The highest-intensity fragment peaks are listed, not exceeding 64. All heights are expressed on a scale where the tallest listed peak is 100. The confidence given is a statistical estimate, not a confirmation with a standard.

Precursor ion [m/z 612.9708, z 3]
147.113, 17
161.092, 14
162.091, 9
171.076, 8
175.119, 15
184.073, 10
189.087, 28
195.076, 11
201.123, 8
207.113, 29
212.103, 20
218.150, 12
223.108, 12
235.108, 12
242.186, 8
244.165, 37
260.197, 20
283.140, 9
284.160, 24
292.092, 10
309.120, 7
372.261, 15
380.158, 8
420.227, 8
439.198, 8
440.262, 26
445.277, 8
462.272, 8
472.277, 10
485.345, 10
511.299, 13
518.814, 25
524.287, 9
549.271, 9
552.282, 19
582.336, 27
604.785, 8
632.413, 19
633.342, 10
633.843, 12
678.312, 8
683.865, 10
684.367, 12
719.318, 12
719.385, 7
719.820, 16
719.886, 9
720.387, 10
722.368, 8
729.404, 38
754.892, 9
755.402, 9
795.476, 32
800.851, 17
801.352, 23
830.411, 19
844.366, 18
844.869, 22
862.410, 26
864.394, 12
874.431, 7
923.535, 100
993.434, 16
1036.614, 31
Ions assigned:
y1	147.113
b2	201.123
y2-H2O	242.186
y2	260.197
y4	472.277
y14-CH4SO 2+	830.411
y14 2+	862.410
Candidate: ISEM(ox)EEELKM(ox)LPDLK (prob. 90%)
Elemental formula: C78H133N17O29S2 | Monoisotopic mass: 1835.8897 Da | Mass error: +0.5 ppm | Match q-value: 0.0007 | Measured neutral mass: 1835.891 Da
Likely also present: FSYNDSKEWEEAMAK [z=3] - y2 218.150, b2 235.108, y4 420.227, y5 549.271, y6 678.312, y7 864.394, y8 993.434

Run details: The sample was obtained from Homo sapiens. The study examines how ferroptosis-induced reactive oxygen species oxidise and activate O-GlcNAc transferase (OGT), which O-GlcNAcylates FOXK2 to drive SLC7A11 transcription and ferroptosis resistance in hepatocellular carcinoma. Immunoprecipitated FOXK2 and gel-purified OGT were digested and analysed by LC-MS/MS to map O-GlcNAcylation and oxidation sites. FOXK2 immunoprecipitates digested by S-Trap with trypsin/LysC; OGT gel bands in-gel trypsin digested, C8 ZipTip cleanup. nanoAcquity UPLC C18 nanoLC on Orbitrap Fusion Lumos; HCD-product-dependent EThcD for FOXK2, HCD for OGT. Conditions of this sample: material: gel band of OGT protein; extract: SDS-PAGE in-gel trypsin digest. The enzyme used for digestion was trypsin. MS instrument: Orbitrap Fusion Lumos | fragmentation: HCD.